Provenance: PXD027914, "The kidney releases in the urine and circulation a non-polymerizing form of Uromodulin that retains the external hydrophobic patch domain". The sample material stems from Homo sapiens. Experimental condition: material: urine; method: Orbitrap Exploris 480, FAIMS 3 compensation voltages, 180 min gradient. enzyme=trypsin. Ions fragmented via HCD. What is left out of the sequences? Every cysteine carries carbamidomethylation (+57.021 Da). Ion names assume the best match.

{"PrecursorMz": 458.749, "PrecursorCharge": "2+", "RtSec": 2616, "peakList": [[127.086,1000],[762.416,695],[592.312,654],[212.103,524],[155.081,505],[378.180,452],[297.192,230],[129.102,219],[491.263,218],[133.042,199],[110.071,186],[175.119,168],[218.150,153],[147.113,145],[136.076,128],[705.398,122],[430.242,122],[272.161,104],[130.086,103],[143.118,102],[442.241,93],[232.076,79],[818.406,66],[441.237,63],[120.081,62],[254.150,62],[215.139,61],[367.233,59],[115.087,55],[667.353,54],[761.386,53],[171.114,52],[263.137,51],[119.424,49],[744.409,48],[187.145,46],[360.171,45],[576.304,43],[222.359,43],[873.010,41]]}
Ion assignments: 147.113 (y1); 218.150 (y2); 378.180 (y3); 491.263 (y4); 592.312 (y5); 705.398 (y6); 762.416 (y7); 430.242 (y8++); 155.081 (b2); 212.103 (b3); 129.102 (y1-H2O); 130.086 (y1-NH3); 360.171 (y3-H2O); 744.409 (y7-H2O); 127.086 (a2); 143.118 (int(GL-CO)); 171.114 (int(GL)); 187.145 (int(LT-CO)); 215.139 (int(LT)); 232.076 (int(CA)); 254.150 (int(GLT-H2O)); 272.161 (int(GLT)); 133.042 (immonium C(cam))
Candidate: GPGLTLCAK
Posterior probability: 99%
Calculated monoisotopic mass: 915.4848 Da
Intensity explained: 80%
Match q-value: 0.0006
Measured neutral mass: 915.483 Da
Peptide ends: one end was not made by the enzyme
Residues whose order the peaks leave open: none